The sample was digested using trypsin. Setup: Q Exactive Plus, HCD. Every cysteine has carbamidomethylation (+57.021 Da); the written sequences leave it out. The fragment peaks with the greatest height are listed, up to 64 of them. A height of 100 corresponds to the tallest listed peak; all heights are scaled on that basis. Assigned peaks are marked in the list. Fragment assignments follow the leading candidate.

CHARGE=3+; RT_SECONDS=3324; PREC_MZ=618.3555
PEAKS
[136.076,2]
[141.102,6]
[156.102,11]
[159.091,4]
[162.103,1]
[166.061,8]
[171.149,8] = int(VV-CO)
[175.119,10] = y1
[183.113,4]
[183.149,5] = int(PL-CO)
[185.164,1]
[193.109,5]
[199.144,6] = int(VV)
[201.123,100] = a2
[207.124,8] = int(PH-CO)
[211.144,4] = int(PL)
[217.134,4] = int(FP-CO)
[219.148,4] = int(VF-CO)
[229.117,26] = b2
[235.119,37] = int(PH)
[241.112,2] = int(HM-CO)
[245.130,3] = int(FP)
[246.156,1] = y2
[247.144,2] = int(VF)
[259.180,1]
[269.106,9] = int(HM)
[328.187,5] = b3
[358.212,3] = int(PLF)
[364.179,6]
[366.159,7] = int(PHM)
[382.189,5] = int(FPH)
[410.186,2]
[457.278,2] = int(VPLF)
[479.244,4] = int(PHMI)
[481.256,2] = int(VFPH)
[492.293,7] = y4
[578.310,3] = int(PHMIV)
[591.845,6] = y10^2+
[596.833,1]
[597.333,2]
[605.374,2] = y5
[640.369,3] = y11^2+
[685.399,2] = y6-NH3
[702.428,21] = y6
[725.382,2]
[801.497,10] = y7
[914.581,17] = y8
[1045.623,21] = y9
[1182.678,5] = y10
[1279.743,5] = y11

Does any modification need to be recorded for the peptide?
No.

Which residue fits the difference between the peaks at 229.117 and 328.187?
Gap: 99.070 | Match: valine (V) | Residue mass: 99.068

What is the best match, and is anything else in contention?
#1 DIVVFPHMIVPLFVAR	confident

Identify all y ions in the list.
y1, y2, y4, y5, y6, y7, y8, y9, y10 and y11.

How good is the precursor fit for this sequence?
Calculation gives m/z 618.3551, hence an error of +0.7 ppm.

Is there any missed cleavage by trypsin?
No site was missed.